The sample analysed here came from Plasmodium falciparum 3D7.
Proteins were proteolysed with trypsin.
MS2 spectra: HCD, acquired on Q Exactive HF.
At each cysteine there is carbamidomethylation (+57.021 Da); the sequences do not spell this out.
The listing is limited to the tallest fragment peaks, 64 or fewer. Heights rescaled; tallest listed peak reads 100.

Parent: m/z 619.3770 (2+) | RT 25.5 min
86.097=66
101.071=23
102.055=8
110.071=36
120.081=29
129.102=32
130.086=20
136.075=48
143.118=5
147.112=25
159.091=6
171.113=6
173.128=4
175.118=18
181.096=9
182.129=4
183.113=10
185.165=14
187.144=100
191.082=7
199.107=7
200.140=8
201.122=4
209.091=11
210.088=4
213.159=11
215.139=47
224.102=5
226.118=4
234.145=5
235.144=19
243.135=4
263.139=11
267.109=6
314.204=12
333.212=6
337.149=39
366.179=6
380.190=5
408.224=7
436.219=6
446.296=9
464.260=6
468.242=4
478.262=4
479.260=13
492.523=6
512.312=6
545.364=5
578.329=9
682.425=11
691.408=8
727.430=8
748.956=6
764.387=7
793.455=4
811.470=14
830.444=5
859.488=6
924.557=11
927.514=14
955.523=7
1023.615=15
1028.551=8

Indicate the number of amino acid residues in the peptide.
11 amino acid residues.

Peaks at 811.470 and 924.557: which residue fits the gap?
The two peaks differ by 113.087; this matches leucine or isoleucine (L/I), residue mass 113.084.

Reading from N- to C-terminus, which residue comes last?
Lysine (K).

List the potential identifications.
TIVIEHVLSVK
Match probability: 99%

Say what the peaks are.
86.097 -> imm L/I, 102.055 -> imm E, 110.071 -> imm H, 129.102 -> y1-H2O, 130.086 -> y1-NH3, 147.112 -> y1, 173.128 -> LS-CO internal, 183.113 -> LS-H2O internal, 185.165 -> IV-CO internal, 187.144 -> a2, 201.122 -> LS internal, 213.159 -> IV internal, 215.139 -> b2, 243.135 -> IE internal, 267.109 -> EH internal, 314.204 -> b3, 333.212 -> y3, 366.179 -> EHV internal, 380.190 -> IEH internal, 446.296 -> y4, 479.260 -> VIEH internal, 512.312 -> y9++, 545.364 -> y5, 682.425 -> y6, 793.455 -> y7-H2O, 811.470 -> y7, 924.557 -> y8, 1023.615 -> y9

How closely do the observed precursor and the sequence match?
The m/z calculates to 619.3794, so the error is -3.8 ppm.

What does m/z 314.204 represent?
The peak at m/z 314.204 is the ion b3, which here means the first 3 residues (TIV), charge 1+.

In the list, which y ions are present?
y1, y3, y4, y5, y6, y7, y8 and y9.

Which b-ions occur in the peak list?
b2 and b3.